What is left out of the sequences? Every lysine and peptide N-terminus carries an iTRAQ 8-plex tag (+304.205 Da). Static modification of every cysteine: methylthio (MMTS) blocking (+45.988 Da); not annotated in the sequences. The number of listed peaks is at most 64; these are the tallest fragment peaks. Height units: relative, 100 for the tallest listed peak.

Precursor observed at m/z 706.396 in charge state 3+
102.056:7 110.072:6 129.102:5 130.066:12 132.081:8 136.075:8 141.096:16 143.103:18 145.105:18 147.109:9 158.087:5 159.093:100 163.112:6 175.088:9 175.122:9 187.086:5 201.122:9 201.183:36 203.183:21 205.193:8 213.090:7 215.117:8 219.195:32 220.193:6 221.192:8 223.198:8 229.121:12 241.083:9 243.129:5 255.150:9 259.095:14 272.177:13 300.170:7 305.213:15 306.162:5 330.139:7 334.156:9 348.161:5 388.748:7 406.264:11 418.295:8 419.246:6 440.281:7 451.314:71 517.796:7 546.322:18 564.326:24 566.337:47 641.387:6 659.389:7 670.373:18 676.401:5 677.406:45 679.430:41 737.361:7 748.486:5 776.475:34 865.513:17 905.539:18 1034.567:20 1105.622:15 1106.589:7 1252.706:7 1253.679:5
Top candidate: TGTLVEEAFWIDK, almost certain
Chemical formula: C84[13C]14H153N21[15N]2O28 | Monoisotopic mass: 2116.1666 Da | Bond coverage: 11 of 12 | Protein: Apoptotic chromatin condensation inducer in the nucleus (ACIN1, Q9UKV3) | Organism: Homo sapiens | Residues whose order the peaks leave open: G2-T3
Peak identities:
102.056 7 E immonium
110.072 6 unassigned
129.102 5 unassigned
130.066 12 unassigned
132.081 8 unassigned
136.075 8 unassigned
141.096 16 unassigned
143.103 18 unassigned
145.105 18 unassigned
147.109 9 unassigned
158.087 5 unassigned
159.093 100 W immonium
163.112 6 unassigned
175.088 9 unassigned
175.122 9 unassigned
187.086 5 unassigned
201.122 9 unassigned
201.183 36 unassigned
203.183 21 unassigned
205.193 8 unassigned
213.090 7 unassigned
215.117 8 unassigned
219.195 32 unassigned
220.193 6 unassigned
221.192 8 unassigned
223.198 8 unassigned
229.121 12 unassigned
241.083 9 internal EE-H2O
243.129 5 unassigned
255.150 9 unassigned
259.095 14 internal EE
272.177 13 internal WI-CO
300.170 7 internal WI
305.213 15 intact tag
306.162 5 internal FW-CO
330.139 7 unassigned
334.156 9 internal FW
348.161 5 unassigned
388.748 7 unassigned
406.264 11 b1
418.295 8 unassigned
419.246 6 unassigned
440.281 7 unassigned
451.314 71 y1
517.796 7 unassigned
546.322 18 b3-H2O
564.326 24 b3
566.337 47 y2
641.387 6 unassigned
659.389 7 unassigned
670.373 18 unassigned
676.401 5 unassigned
677.406 45 b4
679.430 41 y3
737.361 7 unassigned
748.486 5 a5
776.475 34 b5
865.513 17 y4
905.539 18 b6
1034.567 20 b7
1105.622 15 b8
1106.589 7 unassigned
1252.706 7 unassigned
1253.679 5 unassigned

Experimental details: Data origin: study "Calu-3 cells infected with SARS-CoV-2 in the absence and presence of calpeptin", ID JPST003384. The origin of the sample is Homo sapiens. Experimental condition: strain: Calu-3; material: cells. The proteins had been digested by trypsin. Mass spectrometer used: TripleTOF 5600.